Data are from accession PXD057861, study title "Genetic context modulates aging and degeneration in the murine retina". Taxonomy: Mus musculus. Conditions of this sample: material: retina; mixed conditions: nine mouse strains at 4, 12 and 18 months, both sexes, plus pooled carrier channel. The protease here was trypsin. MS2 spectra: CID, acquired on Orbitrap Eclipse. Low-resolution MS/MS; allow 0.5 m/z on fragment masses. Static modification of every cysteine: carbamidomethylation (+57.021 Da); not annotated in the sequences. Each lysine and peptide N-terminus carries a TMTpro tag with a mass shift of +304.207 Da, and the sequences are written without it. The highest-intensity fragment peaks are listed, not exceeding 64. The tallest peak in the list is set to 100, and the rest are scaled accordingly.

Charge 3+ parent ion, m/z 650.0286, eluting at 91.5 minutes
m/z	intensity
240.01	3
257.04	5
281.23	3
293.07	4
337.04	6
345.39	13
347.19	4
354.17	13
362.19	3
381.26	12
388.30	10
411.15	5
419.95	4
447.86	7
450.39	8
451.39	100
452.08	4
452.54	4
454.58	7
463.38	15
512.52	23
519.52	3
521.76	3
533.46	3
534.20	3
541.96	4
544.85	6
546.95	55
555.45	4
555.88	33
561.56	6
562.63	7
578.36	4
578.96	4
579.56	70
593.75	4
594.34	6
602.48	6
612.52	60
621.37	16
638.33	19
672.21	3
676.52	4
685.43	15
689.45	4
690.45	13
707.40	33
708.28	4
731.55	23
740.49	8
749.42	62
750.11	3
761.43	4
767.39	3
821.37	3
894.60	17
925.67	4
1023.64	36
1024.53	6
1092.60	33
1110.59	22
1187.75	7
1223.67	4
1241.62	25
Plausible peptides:
1. ILAEYESMQQK [0.99]
PTMs: only the fixed ones
Chemical formula: C74[13C]14H144N16[15N]4O26S
Matched intensity: 75%
Protein's organism: Mus musculus
Order not fixed by the main ion series: I1-A3
Annotation:
- y1, 451.39
- y2, 579.56
- y3, 707.40
- y3++, 354.17
- y4++, 419.95
- y5, 925.67
- y5++, 463.38
- b3, 602.48
- b4, 731.55
- b5, 894.60
- b5++, 447.86
- b6, 1023.64
- b6++, 512.52
- b7, 1110.59
- b7++, 555.88
- b8, 1241.62
- b8++, 621.37
- b9++, 685.43
- b10++, 749.42
- y3-H2O, 689.45
- y3-NH3, 690.45
- b7-H2O++, 546.95
- b8-H2O, 1223.67
- b8-H2O++, 612.52
- b9-H2O++, 676.52
- b10-H2O++, 740.49
- y3 iso1, 708.28
- b6 iso1, 1024.53